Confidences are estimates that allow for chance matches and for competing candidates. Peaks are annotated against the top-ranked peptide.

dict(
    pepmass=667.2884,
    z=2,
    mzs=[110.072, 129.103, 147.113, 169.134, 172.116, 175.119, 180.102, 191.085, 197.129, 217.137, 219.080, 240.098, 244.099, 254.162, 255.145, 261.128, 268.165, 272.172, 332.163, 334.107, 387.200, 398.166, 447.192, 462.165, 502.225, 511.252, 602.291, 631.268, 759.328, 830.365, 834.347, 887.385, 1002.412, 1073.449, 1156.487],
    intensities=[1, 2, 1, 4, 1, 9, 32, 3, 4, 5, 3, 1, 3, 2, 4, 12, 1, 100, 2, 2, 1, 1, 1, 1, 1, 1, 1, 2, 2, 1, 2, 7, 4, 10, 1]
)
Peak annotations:
175.12  y1
272.17  y2
387.20  y3
502.23  y4
631.27  y5
759.33  y6
830.37  y7
887.39  y8
1002.41  y9
1073.45  y10
261.13  b2
332.16  b3
447.19  b4
254.16  y2-H2O
255.15  y2-NH3
1156.49  y11-CH4SO
197.13  b2-CH4SO
268.17  b3-CH4SO
511.25  b6-CH4SO
191.09  int(M[Oxidation]A-CO)
219.08  int(M[Oxidation]A)
334.11  int(M[Oxidation]AD)
Suggested sequence: IM[Oxidation]ADGAQEDDPR
Est. probability: 0.99
Modifications: oxidation on M2
Chemical formula: C52H84N16O23S
Theoretical neutral mass: 1332.5616 Da
Bonds covered: 10 of 11
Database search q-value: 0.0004
Precursor neutral mass: 1332.562 Da

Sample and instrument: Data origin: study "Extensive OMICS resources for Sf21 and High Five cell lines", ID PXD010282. Organisms in this study: Spodoptera frugiperda and Trichoplusia ni. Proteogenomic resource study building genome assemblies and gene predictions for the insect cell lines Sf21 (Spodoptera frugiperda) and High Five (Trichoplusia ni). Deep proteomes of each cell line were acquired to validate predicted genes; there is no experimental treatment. The peptides result from digestion with trypsin. Fragments with a clear isotope pattern were recalculated as singly charged ions.